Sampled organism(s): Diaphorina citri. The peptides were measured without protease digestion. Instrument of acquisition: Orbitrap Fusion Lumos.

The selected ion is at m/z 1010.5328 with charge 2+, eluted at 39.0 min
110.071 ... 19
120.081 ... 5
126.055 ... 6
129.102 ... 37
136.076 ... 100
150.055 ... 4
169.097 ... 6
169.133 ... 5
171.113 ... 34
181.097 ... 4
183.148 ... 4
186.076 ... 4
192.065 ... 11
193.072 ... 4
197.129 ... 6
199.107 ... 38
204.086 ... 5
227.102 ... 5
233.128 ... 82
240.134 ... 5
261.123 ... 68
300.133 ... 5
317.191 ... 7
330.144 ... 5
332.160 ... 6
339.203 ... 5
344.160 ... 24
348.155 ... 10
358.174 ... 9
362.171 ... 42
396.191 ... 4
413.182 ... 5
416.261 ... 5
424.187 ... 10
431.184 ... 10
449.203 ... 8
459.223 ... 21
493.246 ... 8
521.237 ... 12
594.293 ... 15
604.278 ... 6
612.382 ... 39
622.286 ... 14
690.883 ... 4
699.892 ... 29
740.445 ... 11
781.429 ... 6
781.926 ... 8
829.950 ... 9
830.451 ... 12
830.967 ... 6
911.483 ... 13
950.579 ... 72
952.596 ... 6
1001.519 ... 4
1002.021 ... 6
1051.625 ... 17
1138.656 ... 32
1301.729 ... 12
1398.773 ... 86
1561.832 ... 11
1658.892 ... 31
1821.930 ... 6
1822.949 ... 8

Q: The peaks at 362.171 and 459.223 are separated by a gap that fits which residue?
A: The gap comes to 97.052. The residue that fits is proline (P), residue mass 97.053.

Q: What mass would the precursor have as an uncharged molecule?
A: 2019.051 Da. Working: subtract the proton mass 1.00728 from the m/z, then multiply by 2.

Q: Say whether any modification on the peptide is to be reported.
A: The answer is no.

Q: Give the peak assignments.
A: imm Y = 136.08, internal PV-CO = 169.13, a2 = 171.11, b2-H2O = 181.10, internal PV = 197.13, b2 = 199.11, internal PY-CO = 233.13, internal PY = 261.12, y3 = 317.19, internal PYS-H2O = 330.14, internal PIQ = 339.20, b3-H2O = 344.16, internal PYS = 348.16, internal PYP = 358.17, b3 = 362.17, y4 = 416.26, internal YPY = 424.19, internal PYST = 449.20, b4 = 459.22, internal PYPY = 521.24, a5 = 594.29, b5-H2O = 604.28, y6 = 612.38, b5 = 622.29, y13-H2O++ = 690.88, y13++ = 699.89, y7 = 740.45, y14++ = 781.43, y14++ 13C = 781.93, y15++ = 829.95, y15++ 13C = 830.45, y16++ = 911.48, y9 = 950.58, parent-H2O++ = 1001.52, parent-NH3++ = 1002.02, y10 = 1051.63, y11 = 1138.66, y12 = 1301.73, y13 = 1398.77, y14 = 1561.83, y15 = 1658.89, y16 = 1821.93

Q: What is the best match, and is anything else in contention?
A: TPYPYPYSTPIQPVVRAA, probability 99%